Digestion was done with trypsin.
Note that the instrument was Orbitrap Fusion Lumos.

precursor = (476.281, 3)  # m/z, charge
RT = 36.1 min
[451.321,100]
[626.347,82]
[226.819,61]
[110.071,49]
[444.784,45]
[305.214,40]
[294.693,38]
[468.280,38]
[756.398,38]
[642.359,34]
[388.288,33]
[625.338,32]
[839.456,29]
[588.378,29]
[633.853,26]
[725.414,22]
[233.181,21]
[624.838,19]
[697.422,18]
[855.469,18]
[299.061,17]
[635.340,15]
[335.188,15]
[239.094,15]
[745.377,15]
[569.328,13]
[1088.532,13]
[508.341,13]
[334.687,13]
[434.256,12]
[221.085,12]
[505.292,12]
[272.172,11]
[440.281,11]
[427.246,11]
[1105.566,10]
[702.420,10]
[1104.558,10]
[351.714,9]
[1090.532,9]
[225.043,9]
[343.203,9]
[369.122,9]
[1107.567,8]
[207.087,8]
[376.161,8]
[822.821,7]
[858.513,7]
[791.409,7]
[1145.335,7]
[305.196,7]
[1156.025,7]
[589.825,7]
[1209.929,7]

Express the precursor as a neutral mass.
The calculation (m/z − 1.00728) × 3 returns 1425.821 Da.

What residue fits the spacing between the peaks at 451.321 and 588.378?
The difference is 137.057, which corresponds to histidine (H), residue mass 137.059.

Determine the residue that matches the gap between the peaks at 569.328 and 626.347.
The gap is 57.019, which matches glycine (G), residue mass 57.021.

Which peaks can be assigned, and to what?
451.321 → y1 +K(+304.21)
588.378 → y2 +H
294.693 → y2++
702.420 → y3 +N
351.714 → y3++
858.513 → y5 +GV
468.280 → b1 +(+304.21)-Y
569.328 → b2 +T
626.347 → b3 +G
725.414 → b4 +V
839.456 → b5 +N
343.203 → y3-NH3++
440.281 → a1
697.422 → a4
110.071 → Imm-H
305.214 → cleaved tag

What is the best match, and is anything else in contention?
(+304.21)-YTGVNHK(+304.21)
Estimated confidence: 99%

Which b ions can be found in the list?
b1, b2, b3, b4 and b5.